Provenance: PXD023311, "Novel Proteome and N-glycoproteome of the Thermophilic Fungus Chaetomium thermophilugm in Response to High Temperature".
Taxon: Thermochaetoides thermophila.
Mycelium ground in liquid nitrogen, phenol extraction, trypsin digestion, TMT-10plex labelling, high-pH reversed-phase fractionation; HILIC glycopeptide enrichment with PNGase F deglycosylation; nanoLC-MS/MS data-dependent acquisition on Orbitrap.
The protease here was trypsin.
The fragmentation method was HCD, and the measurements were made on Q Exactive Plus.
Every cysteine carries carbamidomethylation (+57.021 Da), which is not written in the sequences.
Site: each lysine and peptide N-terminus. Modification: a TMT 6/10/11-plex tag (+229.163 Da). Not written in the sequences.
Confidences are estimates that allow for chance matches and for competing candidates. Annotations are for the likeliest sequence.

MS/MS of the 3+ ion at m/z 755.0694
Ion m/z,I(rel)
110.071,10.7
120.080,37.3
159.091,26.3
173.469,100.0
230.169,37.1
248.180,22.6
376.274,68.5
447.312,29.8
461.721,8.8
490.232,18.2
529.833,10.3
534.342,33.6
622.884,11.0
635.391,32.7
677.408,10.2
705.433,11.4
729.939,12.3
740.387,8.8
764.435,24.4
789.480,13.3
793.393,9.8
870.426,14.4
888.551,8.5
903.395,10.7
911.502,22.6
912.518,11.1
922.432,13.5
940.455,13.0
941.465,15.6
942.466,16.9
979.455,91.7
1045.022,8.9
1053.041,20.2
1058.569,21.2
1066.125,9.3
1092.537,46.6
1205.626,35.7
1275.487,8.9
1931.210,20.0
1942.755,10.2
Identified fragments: {"120.080": "F immonium", "230.169": "intact tag", "376.274": "y(1)", "447.312": "y(2)", "534.342": "y(3)", "635.391": "y(4)", "764.435": "y(5)", "793.393": "b(5)", "911.502": "y(6)", "922.432": "b(6)", "979.455": "b(7)", "1058.569": "y(7)", "1092.537": "b(8)", "1205.626": "b(9)"}
Best candidate: AYAEEEGLLFFETSAK
Chance of being right: 0.99
Formula: C99[13C]8H161N19[15N]2O32
Monoisotopic mass: 2262.1826 Da
Precursor error: +1.7 ppm
Bond coverage: 11 of 15
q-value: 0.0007
Neutral mass: 2262.186 Da
Residues whose order the peaks leave open: A1-E5